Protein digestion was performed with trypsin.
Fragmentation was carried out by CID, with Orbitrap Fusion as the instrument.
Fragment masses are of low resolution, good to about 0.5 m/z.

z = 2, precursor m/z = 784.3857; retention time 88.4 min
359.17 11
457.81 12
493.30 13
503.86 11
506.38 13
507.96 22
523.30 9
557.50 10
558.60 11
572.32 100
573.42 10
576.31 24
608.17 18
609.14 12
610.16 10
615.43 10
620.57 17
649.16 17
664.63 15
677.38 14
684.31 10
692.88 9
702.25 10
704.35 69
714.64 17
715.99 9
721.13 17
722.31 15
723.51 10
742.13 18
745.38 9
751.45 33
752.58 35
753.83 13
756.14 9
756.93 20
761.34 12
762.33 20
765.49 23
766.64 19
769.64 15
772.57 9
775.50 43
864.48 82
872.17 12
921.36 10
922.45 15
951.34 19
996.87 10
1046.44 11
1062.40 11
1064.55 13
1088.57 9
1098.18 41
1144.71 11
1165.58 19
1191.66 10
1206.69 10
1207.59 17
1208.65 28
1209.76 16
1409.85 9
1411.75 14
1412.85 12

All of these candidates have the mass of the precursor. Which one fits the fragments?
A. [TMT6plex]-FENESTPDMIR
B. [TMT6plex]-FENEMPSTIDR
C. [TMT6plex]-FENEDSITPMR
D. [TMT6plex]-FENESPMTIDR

[TMT6plex]-FENEDSITPMR, labeled C. Totals of matched b and y ions: 4 for A, 7 for B, 10 for C and 7 for D.

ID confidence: very strong
Peak assignments: 704.35: y6 | 1062.40: y9 | 1191.66: y10 | 506.38: b2 | 620.57: b3 | 864.48: b5 | 951.34: b6 | 1064.55: b7 | 1165.58: b8 | 1046.44: b7-18 | 775.50: precursor-18^2